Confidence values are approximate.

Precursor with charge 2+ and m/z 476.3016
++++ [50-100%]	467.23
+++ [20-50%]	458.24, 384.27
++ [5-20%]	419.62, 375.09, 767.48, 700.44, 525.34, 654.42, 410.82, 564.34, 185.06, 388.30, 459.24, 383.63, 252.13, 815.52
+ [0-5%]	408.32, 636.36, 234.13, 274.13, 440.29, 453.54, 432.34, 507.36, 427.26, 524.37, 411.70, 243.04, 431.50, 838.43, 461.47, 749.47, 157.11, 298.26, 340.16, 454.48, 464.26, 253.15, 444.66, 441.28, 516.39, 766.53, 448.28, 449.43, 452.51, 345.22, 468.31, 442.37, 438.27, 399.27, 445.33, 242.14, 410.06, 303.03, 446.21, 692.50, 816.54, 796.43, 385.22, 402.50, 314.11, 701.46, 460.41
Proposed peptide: LALEHK[+8.0142]PK[+8.0142] (very high)
Mods: a heavy SILAC label on K6 and a heavy SILAC label on K8; Calculated monoisotopic mass: 950.5884 Da; Bonds covered: 6 of 7; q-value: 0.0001; From protein: Serine hydroxymethyltransferase (glyA, A6QIV7); Organism: Staphylococcus aureus; Measured neutral mass: 950.589 Da; Residues the ladder does not order: P7-K8
Explained peaks: 157.11 = a(2), 185.06 = b(2), 234.13 = y(2)-H2O, 252.13 = y(2), 298.26 = b(3), 384.27 = y(6) 2+, 388.30 = y(3), 410.82 = y(7)-H2O 2+, 419.62 = y(7) 2+, 427.26 = b(4), 467.23 = precursor-H2O 2+, 507.36 = y(4)-H2O, 525.34 = y(4), 564.34 = b(5), 636.36 = y(5)-H2O, 654.42 = y(5), 700.44 = b(6), 701.46 = b(6) M+1, 749.47 = y(6)-H2O, 767.48 = y(6), 838.43 = y(7)

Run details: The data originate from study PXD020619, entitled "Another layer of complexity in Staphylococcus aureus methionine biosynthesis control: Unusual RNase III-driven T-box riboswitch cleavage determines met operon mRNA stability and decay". The sample under study is from Staphylococcus aureus subsp. aureus str. Newman. The protein sample was treated with trypsin for digestion. Fragmentation by CID. Fragment masses are of low resolution, good to about 0.5 m/z.